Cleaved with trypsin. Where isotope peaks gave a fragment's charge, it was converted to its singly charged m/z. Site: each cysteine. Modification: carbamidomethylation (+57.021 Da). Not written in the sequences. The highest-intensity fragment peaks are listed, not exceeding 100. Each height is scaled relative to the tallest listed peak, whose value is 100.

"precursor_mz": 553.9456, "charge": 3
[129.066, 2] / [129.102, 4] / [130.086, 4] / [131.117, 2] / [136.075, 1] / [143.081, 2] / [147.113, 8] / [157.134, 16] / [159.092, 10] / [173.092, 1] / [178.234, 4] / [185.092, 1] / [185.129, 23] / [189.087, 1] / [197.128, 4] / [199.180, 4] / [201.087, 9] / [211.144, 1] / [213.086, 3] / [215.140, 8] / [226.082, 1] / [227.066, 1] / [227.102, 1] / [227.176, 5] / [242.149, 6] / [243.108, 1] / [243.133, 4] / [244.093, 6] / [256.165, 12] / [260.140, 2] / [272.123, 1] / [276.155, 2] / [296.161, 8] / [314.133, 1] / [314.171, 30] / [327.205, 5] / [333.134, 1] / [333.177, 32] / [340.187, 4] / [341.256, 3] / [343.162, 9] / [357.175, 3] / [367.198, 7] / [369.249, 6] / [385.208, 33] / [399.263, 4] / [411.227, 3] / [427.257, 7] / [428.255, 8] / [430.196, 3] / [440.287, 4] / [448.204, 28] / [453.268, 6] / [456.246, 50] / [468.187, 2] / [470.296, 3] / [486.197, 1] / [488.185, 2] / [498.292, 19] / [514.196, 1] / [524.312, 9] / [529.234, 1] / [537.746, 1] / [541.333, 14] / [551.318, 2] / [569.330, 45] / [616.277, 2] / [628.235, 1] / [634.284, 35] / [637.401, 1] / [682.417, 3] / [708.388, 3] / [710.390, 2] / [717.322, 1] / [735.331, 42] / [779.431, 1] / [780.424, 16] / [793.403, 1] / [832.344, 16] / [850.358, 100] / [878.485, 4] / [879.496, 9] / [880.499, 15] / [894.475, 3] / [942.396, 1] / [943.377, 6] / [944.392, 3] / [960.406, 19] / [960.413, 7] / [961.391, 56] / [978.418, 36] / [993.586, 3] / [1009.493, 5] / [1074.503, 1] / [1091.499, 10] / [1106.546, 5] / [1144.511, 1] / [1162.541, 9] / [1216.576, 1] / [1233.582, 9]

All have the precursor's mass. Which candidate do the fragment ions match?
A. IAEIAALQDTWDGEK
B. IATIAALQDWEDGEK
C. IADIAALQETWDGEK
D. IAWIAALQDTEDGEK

A. Counting the matched b and y ions gives 17 for A, 8 for B, 7 for C and 5 for D.

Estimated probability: 0.99
Matched peaks: 147.11 -> y1, 276.16 -> y2, 333.18 -> y3, 448.20 -> y4, 634.28 -> y5, 735.33 -> y6, 850.36 -> y7, 978.42 -> y8, 1091.50 -> y9, 1162.54 -> y10, 1233.58 -> y11, 185.13 -> b2, 314.17 -> b3, 427.26 -> b4, 498.29 -> b5, 569.33 -> b6, 682.42 -> b7, 129.10 -> y1-H2O, 130.09 -> y1-NH3, 430.20 -> y4-H2O, 616.28 -> y5-H2O, 717.32 -> y6-H2O, 832.34 -> y7-H2O, 960.41 -> y8-H2O, 961.39 -> y8-NH3, 537.75 -> y9-NH3^2, 296.16 -> b3-H2O, 551.32 -> b6-H2O, 157.13 -> a2, 399.26 -> a4, 470.30 -> a5, 541.33 -> a6, 143.08 -> internal AA, 173.09 -> internal AE-CO, 201.09 -> internal AE, 215.14 -> internal EI-CO, 242.15 -> internal LQ, 243.13 -> internal EI, 244.09 -> internal QD, 256.17 -> internal IAA, 357.18 -> internal LQD, 369.25 -> internal IAAL, 385.21 -> internal AEIA, 159.09 -> W immonium